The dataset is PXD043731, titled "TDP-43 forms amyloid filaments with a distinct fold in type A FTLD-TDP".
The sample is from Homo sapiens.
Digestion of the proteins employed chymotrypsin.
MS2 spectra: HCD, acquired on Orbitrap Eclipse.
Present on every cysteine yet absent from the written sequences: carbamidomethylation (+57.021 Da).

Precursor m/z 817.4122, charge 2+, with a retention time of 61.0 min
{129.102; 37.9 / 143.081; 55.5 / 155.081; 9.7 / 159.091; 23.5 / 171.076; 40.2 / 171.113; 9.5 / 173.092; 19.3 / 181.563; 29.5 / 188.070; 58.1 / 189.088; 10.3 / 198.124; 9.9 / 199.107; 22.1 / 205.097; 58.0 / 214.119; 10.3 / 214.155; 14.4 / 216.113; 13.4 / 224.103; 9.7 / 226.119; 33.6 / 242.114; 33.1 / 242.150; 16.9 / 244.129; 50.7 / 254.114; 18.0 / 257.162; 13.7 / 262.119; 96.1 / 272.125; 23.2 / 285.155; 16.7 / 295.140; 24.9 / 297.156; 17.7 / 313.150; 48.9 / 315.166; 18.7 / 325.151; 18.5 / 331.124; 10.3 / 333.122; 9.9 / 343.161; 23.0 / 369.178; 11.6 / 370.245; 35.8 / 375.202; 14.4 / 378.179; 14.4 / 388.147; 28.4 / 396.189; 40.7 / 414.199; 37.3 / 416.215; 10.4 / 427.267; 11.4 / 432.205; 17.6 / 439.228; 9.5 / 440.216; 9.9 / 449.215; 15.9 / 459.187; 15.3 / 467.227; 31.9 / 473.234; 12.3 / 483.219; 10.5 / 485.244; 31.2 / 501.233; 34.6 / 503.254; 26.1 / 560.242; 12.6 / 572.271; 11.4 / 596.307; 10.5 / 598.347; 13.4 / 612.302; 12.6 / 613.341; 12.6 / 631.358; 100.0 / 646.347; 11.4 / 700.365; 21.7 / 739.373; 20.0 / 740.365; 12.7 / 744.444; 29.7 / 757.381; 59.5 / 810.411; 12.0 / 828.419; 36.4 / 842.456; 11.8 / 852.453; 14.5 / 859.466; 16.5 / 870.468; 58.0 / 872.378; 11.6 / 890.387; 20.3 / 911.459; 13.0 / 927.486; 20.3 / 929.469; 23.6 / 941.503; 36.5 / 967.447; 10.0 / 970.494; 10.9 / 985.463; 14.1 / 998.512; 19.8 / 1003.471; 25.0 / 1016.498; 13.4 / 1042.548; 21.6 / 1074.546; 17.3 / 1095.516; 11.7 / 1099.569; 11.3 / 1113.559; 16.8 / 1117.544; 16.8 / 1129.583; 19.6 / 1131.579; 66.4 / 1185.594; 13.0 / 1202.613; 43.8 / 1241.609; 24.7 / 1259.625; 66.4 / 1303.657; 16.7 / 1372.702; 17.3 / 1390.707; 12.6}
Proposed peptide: AATSTAGSQDIKQIGW
Estimated confidence: 99%
PTMs: none; Theoretical neutral mass: 1632.8107 Da; Error: -0.6 ppm; Backbone bonds with an ion: 13 of 15; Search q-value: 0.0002; Protein match: Alpha-1-syntrophin (SNTA1, Q13424); Residues: 284-299; Measured neutral mass: 1632.810 Da; Stretches of unproven order: S8-Q9
Fragment matches: {"y5": 631.358, "y2": 262.119, "b13": 1259.625, "b12": 1131.579, "y1": 205.097, "b2": 143.081, "b3": 244.129, "b4-H2O": 313.150, "y11": 1202.613, "internal TS-H2O": 171.076, "b5-H2O": 414.199, "internal IKQ": 370.245, "b3-H2O": 226.119, "y6": 744.444, "internal GSQD": 388.147, "b6": 503.254, "b11": 1003.471, "b13-H2O": 1241.609, "Imm-W": 159.091, "b10": 890.387, "internal AT": 173.092, "b5": 432.205, "y9": 1074.546, "b14": 1372.702, "internal QI": 242.150, "b12-H2O": 1113.559, "y12": 1303.657, "y7": 859.466, "internal QI-CO": 214.155, "y3": 375.202, "b11-H2O": 985.463, "internal KQ": 257.162, "y11-NH3": 1185.594, "y13": 1390.707, "b10-H2O": 872.378, "internal KQIG": 427.267, "y8-NH3": 970.494, "internal SQD": 331.124, "internal TS": 189.088, "internal AT-H2O": 155.081, "internal IG": 171.113}